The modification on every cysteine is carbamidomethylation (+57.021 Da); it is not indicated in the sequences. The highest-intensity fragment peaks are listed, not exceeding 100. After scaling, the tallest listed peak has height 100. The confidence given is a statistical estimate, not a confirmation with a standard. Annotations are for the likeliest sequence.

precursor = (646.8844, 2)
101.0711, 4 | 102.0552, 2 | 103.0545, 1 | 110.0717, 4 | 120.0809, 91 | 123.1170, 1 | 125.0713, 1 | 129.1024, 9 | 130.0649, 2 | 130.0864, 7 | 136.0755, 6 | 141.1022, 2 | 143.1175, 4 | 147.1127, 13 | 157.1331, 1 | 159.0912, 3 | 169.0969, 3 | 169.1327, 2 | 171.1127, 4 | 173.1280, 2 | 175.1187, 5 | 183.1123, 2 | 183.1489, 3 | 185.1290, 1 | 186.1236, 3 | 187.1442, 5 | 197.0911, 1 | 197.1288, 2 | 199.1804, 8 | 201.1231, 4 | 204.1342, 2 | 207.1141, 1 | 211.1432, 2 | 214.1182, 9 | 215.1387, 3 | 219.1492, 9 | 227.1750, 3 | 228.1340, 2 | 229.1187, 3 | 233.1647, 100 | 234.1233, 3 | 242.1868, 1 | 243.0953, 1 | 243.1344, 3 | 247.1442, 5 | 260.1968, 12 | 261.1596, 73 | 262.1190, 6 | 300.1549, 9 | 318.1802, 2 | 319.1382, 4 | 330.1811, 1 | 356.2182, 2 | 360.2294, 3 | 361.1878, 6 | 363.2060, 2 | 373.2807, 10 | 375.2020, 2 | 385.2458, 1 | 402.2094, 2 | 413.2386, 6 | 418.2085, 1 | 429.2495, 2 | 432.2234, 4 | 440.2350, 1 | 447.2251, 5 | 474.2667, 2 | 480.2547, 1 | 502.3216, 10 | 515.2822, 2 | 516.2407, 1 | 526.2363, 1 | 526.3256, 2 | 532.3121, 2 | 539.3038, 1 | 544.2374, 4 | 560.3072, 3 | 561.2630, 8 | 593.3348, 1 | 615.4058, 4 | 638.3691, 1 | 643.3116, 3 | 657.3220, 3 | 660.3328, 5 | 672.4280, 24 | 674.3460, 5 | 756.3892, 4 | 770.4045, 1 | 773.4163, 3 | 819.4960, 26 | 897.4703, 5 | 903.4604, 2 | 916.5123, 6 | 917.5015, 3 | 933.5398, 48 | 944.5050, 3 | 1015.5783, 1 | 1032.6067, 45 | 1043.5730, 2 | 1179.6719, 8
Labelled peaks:
- y1, 147.1127
- y2, 260.1968
- y3, 373.2807
- y4, 502.3216
- y5, 615.4058
- y6, 672.4280
- y7, 819.4960
- y8, 933.5398
- y9, 1032.6067
- y10, 1179.6719
- b2, 261.1596
- b3, 360.2294
- b4, 474.2667
- y1-H2O, 129.1024
- y1-NH3, 130.0864
- y2-H2O, 242.1868
- y8-NH3, 916.5123
- b8-NH3, 903.4604
- a2, 233.1647
- prec-NH3^2+, 638.3691
- internal GL-CO, 143.1175
- internal GL, 171.1127
- internal VN-CO, 186.1236
- internal IL-CO, 199.1804
- internal VN, 214.1182
- internal LE-CO, 215.1387
- internal FV-CO, 219.1492
- internal IL, 227.1750
- internal NF-CO, 234.1233
- internal LE, 243.1344
- internal FV, 247.1442
- internal NF, 262.1190
- internal GLE, 300.1549
- internal FGL, 318.1802
- internal NFG, 319.1382
- internal LEI, 356.2182
- internal FVN, 361.1878
- internal GLEI, 413.2386
- internal VNFG, 418.2085
- internal NFGL, 432.2234
- internal FGLE, 447.2251
- imm(E), 102.0552
- imm(F), 120.0809
Best candidate: LFVNFGLEILK
Estimated probability: 99%
Lower-ranked matches: none
Elemental formula: C64H101N13O15
Theoretical neutral mass: 1291.7540 Da
Mass error: +0.2 ppm
Matched intensity: 81%
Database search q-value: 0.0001
Source protein: Transaldolase (taldo1, Q6P6Y0)
Protein positions: 87-97
Stretches of unproven order: none

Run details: The material is from Danio rerio. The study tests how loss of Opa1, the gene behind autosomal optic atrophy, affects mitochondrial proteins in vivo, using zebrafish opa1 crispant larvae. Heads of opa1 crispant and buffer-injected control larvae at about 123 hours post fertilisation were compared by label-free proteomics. Sample conditions: material: larval heads. The digest was prepared with trypsin. Spectra from Q Exactive. Charge deconvolution was applied to those fragments whose charge was readable.